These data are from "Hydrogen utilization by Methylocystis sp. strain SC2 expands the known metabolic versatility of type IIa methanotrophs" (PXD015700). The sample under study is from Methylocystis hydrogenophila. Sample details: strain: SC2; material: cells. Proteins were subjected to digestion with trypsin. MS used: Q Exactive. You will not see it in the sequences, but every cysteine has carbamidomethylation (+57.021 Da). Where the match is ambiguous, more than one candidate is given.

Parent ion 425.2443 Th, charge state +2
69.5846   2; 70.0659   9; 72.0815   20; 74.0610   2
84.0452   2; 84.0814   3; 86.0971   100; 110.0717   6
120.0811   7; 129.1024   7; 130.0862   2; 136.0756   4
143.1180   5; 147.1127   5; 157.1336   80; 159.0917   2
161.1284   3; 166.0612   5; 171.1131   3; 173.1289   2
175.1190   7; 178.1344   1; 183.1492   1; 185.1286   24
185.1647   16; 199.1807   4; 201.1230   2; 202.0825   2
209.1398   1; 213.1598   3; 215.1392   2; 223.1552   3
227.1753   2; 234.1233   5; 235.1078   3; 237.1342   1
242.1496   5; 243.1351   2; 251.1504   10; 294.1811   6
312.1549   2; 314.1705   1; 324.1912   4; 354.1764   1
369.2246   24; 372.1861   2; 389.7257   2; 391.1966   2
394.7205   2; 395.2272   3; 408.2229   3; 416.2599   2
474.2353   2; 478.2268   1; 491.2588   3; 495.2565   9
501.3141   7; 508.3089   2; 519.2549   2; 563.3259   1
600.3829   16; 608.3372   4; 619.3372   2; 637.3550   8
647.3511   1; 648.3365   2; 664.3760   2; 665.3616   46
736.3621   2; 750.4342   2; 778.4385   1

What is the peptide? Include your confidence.
1. ALGLSNFK (high)

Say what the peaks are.
- L/I immonium, 86.0971
- a(2), 157.1336
- y(6), 665.3616
- b(2), 185.1286
- y(4), 495.2565
- F immonium, 120.0811
- y(1)-18, 129.1024
- y(2), 294.1811
- internal-LG-28, 143.1180
- y(1), 147.1127
- b(3), 242.1496
- y(5), 608.3372
- K-17 immonium, 84.0814
- internal-LG, 171.1131
- y(3), 408.2229
- internal-LS, 201.1230
- y(1)-17, 130.0862
- y(3)-17, 391.1966
- y(6)-17, 648.3365
- y(7)^2, 389.7257
- internal-LS-28, 173.1289
- internal-SN, 202.0825
- internal-GLSN, 372.1861
- y(7), 778.4385
- y(4)-17, 478.2268
- y(6)-18, 647.3511

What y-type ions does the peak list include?
y1, y2, y3, y4, y5, y6 and y7.